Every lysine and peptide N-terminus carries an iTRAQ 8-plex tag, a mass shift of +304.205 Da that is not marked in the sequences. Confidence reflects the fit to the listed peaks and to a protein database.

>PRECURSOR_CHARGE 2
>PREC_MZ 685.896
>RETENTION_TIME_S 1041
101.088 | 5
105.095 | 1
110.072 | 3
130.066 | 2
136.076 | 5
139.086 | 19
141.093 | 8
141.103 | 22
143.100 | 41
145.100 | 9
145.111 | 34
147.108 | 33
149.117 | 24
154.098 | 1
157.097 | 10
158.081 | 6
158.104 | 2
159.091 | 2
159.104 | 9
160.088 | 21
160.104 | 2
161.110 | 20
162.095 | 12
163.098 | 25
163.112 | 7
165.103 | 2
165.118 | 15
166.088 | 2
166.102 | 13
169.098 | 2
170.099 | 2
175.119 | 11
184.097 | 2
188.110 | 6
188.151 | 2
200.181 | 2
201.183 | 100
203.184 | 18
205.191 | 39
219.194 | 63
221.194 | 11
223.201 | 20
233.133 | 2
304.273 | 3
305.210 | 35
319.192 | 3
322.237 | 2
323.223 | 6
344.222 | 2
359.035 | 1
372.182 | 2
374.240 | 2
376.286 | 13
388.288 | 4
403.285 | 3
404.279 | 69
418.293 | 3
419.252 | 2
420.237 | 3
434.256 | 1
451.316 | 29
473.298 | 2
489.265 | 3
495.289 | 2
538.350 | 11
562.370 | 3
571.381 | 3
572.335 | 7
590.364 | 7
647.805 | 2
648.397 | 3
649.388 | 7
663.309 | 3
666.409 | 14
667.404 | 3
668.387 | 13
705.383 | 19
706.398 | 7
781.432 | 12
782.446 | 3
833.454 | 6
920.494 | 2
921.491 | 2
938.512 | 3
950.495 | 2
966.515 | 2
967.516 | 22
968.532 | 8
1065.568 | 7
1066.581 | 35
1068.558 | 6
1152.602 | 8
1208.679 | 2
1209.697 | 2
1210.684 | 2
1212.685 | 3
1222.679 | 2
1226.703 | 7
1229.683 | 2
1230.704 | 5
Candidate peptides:
1. VWDGSAK	0.80
2. VWDGASK	0.05
3. something else	0.15
Precursor neutral mass: 1369.777 Da
Peak assignments for the first candidate: {"Imm-W": 159.091, "tag ion": 305.210, "a(1)": 376.286, "b(1)": 404.279, "y(1)": 451.316, "a(2)": 562.370, "b(2)": 590.364, "y(4)-H2O": 648.397, "y(4)-NH3": 649.388, "y(4)": 666.409, "b(3)": 705.383, "y(5)": 781.432, "b(6)": 920.494, "y(6)-NH3": 950.495, "y(6)": 967.516}

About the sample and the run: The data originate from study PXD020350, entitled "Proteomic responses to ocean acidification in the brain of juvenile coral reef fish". Taxon: Acanthochromis polyacanthus. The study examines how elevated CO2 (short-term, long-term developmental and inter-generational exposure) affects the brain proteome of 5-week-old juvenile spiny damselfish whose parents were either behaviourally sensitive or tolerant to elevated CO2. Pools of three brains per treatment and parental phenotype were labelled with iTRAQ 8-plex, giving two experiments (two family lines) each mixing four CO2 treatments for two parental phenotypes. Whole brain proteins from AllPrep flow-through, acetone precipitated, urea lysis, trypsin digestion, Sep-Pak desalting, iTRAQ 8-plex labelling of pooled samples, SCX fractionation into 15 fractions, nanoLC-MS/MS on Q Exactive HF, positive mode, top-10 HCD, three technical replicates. Sample details: material: whole brain; time: juvenile, 5 weeks old; extract: protein, tryptic peptides, SCX fractionated; mixed channels: control and elevated CO2 (short-term, long-term, inter-generational) for sensitive and tolerant parental phenotypes. enzyme=trypsin. Source instrument: Q Exactive HF.